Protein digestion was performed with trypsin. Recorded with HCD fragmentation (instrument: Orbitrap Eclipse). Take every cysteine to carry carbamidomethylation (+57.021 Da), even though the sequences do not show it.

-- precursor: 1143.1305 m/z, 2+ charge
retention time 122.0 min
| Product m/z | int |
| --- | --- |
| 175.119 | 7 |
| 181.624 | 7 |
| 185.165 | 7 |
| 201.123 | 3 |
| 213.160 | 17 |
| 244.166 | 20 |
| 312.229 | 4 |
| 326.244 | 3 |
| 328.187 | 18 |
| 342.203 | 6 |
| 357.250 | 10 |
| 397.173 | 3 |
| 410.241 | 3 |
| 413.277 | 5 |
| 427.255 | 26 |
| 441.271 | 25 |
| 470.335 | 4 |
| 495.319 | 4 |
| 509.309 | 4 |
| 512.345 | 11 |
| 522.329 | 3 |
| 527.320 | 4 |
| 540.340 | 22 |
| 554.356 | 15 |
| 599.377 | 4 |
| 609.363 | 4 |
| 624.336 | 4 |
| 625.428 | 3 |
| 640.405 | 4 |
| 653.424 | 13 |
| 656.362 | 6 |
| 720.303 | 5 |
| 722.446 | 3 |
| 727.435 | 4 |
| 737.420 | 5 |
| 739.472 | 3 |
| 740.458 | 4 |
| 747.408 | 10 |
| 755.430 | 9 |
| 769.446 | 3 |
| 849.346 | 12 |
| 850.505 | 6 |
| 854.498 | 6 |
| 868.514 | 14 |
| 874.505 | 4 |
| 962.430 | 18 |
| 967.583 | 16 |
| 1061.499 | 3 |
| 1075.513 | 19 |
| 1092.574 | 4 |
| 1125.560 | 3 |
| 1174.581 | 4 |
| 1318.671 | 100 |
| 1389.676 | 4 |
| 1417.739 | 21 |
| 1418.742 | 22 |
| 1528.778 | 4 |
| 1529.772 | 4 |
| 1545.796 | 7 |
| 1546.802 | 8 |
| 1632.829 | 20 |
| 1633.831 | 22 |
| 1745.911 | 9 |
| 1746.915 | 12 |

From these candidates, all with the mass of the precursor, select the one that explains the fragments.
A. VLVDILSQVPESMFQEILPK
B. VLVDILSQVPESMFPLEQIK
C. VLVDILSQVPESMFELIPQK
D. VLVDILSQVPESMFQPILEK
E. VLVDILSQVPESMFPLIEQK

VLVDILSQVPESMFQEILPK, option A. Matched b and y ions per candidate: 20 for A, 16 for B, 16 for C, 17 for D and 16 for E.

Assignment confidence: 0.99
Peak labels:
a(2)+ 185.165
int(LS) 201.123
b(2)+ 213.160
y(2)+ 244.166
b(3)+ 312.229
int(LVD) 328.187
int(DIL) 342.203
y(3)+ 357.250
b(4)+ 427.255
int(LVDI) 441.271
y(4)+ 470.335
a(5)+ 512.345
b(5)-H2O+ 522.329
b(5)+ 540.340
y(5)+ 599.377
a(6)+ 625.428
b(6)+ 653.424
int(PESMFQ) 720.303
b(7)-H2O+ 722.446
y(6)+ 727.435
b(7)+ 740.458
b(8)-H2O+ 850.505
b(8)+ 868.514
y(7)+ 874.505
b(9)+ 967.583
y(9)+ 1092.574
y(11)+ 1318.671
y(12)+ 1417.739
y(12)+ 13C 1418.742
y(13)-NH3+ 1528.778
y(13)-NH3+ 13C 1529.772
y(13)+ 1545.796
y(13)+ 13C 1546.802
y(14)+ 1632.829
y(14)+ 13C 1633.831
y(15)+ 1745.911
y(15)+ 13C 1746.915